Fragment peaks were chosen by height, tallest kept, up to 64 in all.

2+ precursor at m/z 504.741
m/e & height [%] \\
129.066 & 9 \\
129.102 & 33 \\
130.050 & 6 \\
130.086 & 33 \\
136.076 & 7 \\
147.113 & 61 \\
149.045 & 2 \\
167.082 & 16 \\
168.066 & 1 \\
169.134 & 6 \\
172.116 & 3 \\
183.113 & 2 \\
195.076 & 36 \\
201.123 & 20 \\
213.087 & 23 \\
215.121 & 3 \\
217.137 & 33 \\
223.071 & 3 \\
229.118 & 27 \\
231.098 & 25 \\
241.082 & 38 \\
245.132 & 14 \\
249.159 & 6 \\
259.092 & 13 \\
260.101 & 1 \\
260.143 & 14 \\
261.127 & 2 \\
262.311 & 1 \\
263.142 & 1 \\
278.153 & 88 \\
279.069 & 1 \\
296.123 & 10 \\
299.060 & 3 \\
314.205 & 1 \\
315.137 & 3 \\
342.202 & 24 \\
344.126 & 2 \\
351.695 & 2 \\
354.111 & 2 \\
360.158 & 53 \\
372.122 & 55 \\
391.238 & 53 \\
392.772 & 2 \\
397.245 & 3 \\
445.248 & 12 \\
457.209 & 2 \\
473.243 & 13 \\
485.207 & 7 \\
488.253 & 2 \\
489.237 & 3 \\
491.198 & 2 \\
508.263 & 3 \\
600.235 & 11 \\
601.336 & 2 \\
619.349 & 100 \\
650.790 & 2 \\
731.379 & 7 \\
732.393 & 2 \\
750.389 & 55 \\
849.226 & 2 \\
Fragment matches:
147.113	y(1) +K
278.153	y(2) +M
391.238	y(3) +I
619.349	y(5) +LD
750.389	y(6) +M
259.092	b(2) +EE
129.102	y(1)-H2O
130.086	y(1)-NH3
260.143	y(2)-H2O
261.127	y(2)-NH3
488.253	y(4)-H2O
489.237	y(4)-NH3
601.336	y(5)-H2O
241.082	b(2)-H2O
372.122	b(3)-H2O
485.207	b(4)-H2O
600.235	b(5)-H2O
231.098	a(2)
201.123	int. LD-CO
217.137	int. ML-CO
229.118	int. LD
245.132	int. ML
342.202	int. LDI
360.158	int. MLD
473.243	int. MLDI
Peptide: EEMLDIMK (firm, 99%)
Calculated mass: 1007.4668 Da
Precursor neutral mass: 1007.467 Da
Residues the ladder does not order: L4-D5

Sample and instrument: This sample is of Homo sapiens origin. Cleavage enzyme: trypsin. Fragmentation type: HCD.